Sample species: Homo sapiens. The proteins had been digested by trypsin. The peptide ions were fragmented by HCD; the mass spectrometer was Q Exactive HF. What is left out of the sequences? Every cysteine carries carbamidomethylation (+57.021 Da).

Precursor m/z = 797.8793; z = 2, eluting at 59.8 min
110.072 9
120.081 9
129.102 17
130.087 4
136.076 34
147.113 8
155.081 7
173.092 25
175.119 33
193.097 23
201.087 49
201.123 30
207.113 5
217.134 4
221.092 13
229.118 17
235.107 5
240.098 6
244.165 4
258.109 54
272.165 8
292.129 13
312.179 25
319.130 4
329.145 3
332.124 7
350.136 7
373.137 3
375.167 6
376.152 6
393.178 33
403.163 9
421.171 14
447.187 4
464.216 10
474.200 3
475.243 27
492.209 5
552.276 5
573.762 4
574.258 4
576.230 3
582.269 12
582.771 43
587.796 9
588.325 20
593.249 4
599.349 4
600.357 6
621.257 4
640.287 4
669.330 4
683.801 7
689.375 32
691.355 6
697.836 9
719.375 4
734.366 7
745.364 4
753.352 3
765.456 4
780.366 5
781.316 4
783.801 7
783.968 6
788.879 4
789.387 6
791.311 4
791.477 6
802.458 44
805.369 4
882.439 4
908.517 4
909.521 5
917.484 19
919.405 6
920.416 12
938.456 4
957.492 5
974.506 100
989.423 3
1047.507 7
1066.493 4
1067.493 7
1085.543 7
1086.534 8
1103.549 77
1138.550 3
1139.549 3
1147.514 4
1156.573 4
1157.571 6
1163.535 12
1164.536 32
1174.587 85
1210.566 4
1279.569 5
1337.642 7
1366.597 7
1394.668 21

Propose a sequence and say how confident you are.
AEGYAEGDLTLYHR 99%

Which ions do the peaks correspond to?
175.119 y1; 312.179 y2; 475.243 y3; 588.325 y4; 689.375 y5; 802.458 y6; 917.484 y7; 974.506 y8; 1103.549 y9; 552.276 y9++; 1174.587 y10; 587.796 y10++; 1337.642 y11; 669.330 y11++; 1394.668 y12; 697.836 y12++; 201.087 b2; 258.109 b3; 421.171 b4; 492.209 b5; 621.257 b6; 1085.543 y9-H2O; 1156.573 y10-H2O; 753.352 y13-H2O++; 240.098 b3-H2O; 403.163 b4-H2O; 474.200 b5-H2O; 989.423 b10-H2O; 173.092 a2; 393.178 a4; 464.216 a5; 788.879 p-H2O++; 193.097 internal GY-CO; 201.123 internal DL-CO; 207.113 internal YA-CO; 221.092 internal GY; 229.118 internal DL; 235.107 internal YA; 292.129 internal GYA; 332.124 internal EGY-H2O; 350.136 internal EGY; 373.137 internal AEGD; 110.072 imm(H); 136.076 imm(Y); 789.387 p-H2O++ isotope; 1157.571 y10-H2O isotope

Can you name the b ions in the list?
b2, b3, b4, b5 and b6.

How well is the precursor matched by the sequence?
Taking 797.8784 as the calculated m/z, the error equals +1.1 ppm.

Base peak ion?
That's y8 at m/z 974.506, in other words the last 8 residues (GDLTLYHR), charge 1+.

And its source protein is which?
pre-rRNA 2'-O-ribose RNA methyltransferase FTSJ3 (FTSJ3, Q8IY81), residues 238 to 251.